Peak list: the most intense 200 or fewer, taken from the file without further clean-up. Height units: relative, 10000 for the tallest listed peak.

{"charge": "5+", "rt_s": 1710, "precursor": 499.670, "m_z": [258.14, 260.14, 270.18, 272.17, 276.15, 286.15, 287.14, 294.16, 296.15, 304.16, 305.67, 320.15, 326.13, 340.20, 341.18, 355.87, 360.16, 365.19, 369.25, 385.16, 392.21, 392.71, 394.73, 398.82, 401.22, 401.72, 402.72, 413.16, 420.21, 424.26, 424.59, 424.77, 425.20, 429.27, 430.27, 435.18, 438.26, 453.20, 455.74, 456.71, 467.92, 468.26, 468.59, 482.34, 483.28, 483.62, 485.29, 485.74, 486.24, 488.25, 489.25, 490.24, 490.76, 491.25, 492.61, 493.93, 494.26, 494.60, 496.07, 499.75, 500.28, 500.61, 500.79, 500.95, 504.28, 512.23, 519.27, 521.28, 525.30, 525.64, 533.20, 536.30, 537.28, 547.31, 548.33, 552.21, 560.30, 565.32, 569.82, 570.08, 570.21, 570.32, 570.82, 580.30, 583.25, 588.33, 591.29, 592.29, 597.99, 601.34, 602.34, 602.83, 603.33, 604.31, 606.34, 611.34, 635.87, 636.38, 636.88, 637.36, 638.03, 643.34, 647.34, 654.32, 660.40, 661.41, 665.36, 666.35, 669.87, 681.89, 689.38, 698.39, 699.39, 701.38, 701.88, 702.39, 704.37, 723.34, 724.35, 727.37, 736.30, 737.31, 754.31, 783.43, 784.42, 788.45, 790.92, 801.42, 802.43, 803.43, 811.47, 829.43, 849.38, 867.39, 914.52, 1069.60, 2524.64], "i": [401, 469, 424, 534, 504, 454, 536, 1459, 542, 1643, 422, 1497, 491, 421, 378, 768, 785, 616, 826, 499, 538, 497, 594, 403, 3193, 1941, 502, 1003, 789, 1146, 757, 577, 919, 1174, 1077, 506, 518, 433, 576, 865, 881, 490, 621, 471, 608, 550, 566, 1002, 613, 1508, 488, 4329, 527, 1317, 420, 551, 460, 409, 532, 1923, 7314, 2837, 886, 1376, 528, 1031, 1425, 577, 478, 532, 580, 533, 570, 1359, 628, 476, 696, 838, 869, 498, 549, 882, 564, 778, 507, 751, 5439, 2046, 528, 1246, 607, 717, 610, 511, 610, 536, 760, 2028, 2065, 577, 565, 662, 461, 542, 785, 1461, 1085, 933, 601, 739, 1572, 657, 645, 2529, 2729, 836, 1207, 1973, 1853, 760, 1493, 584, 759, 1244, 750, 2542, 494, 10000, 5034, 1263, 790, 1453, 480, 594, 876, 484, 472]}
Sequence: SMGHVAATKPLPFDKIPLTWER - almost certain
Modifications: none
Formula: C115H180N30O30S
Monoisotopic mass: 2493.3202 Da
Protein match: DUF2169 domain-containing protein (MXAN_7132, Q1CWH8)
Position in protein: 133-154
Species: Myxococcus xanthus
Neutral mass: 2493.314 Da
Annotation:
| m/z | ion |
|---|---|
| 286.15 | y2-H2O |
| 287.14 | y2-NH3 |
| 294.16 | internal-GHV |
| 296.15 | y4 2+ |
| 304.16 | y2 |
| 326.13 | internal-MGH |
| 360.16 | internal-PFD |
| 365.19 | b11 3+ |
| 385.16 | a4 |
| 392.21 | y6-H2O 2+ |
| 392.71 | y6-NH3 2+ |
| 401.22 | y6 2+ |
| 401.72 | y6 2+ iso1 |
| 413.16 | b4 |
| 425.20 | internal-MGHV |
| 467.92 | y11 3+ |
| 468.26 | y11 3+ iso1 |
| 468.59 | y11 3+ iso2 |
| 488.25 | internal-PFDK |
| 489.25 | internal-PFDK iso1 |
| 490.24 | y3 |
| 490.76 | b10 2+ |
| 491.25 | y3 iso1 |
| 496.07 | parent-H2O 5+ |
| 504.28 | internal-FDKI |
| 512.23 | b5 |
| 570.32 | y9-H2O 2+ |
| 570.82 | y9-NH3 2+ |
| 583.25 | b6 |
| 591.29 | y4 |
| 592.29 | y4 iso1 |
| 601.34 | internal-PFDKI |
| 602.34 | internal-PFDKI iso1 |
| 638.03 | y16 3+ |
| 654.32 | b7 |
| 698.39 | internal-PLPFDK |
| 701.38 | y11 2+ |
| 701.88 | y11 2+ iso1 |
| 704.37 | y5 |
| 783.43 | y6-H2O |
| 790.92 | b15 2+ |
| 801.42 | y6 |
| 802.43 | y6 iso1 |
| 803.43 | y6 iso2 |
| 914.52 | y7 |

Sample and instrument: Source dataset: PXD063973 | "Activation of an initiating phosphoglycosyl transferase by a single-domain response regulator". Taxon: Myxococcus xanthus DK 1622. Proteolysis: trypsin. Spectra were acquired by HCD fragmentation; the instrument was Orbitrap Exploris 480.